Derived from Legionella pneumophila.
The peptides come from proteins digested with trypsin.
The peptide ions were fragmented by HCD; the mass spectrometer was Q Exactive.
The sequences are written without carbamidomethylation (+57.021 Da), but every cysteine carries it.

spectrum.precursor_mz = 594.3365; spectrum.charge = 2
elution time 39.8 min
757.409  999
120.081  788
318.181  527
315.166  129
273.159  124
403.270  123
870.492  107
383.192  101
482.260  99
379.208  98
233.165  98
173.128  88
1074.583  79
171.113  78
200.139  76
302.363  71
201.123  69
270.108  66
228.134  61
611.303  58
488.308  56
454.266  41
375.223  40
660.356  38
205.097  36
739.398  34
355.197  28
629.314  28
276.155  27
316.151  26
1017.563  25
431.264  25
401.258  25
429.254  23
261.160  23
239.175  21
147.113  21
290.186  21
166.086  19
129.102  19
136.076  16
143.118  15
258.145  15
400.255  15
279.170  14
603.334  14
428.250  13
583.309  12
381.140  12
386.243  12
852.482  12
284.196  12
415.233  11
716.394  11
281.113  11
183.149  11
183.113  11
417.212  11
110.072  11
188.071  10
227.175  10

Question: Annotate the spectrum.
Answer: y1+ 147.113; y2+ 276.155; y3+ 375.223; y4+ 488.308; y5+ 603.334; y6+ 660.356; y7+ 757.409; y7++ 379.208; y8+ 870.492; y9+ 1017.563; y10+ 1074.583; b2+ 171.113; b3+ 318.181; b4+ 431.264; y1-H2O+ 129.102; y2-H2O+ 258.145; y7-H2O+ 739.398; y8-H2O+ 852.482; a2+ 143.118; a3+ 290.186; a4+ 403.270; int. GF 205.097; int. FL-CO 233.165; int. FL 261.160; int. PGD 270.108; int. LPGD 383.192; int. GFLP 415.233; int. PGDLV 482.260; int. PGDLVE 611.303; imm. F 120.081

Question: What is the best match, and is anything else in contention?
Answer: LGFLPGDLVEK - almost certain, 99%

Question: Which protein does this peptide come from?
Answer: PhoH-like protein (JBK99_05760, A0AAN5Q121), residues 168 to 178 (not unique: other genes encoding it, 4).

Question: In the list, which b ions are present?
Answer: b2, b3 and b4.

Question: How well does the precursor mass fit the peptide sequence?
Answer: With a calculated m/z of 594.3372, the error comes to -1.1 ppm.

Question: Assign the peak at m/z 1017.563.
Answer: Assignment for m/z 1017.563: y9+, i.e. the last 9 residues (FLPGDLVEK), charge 1+.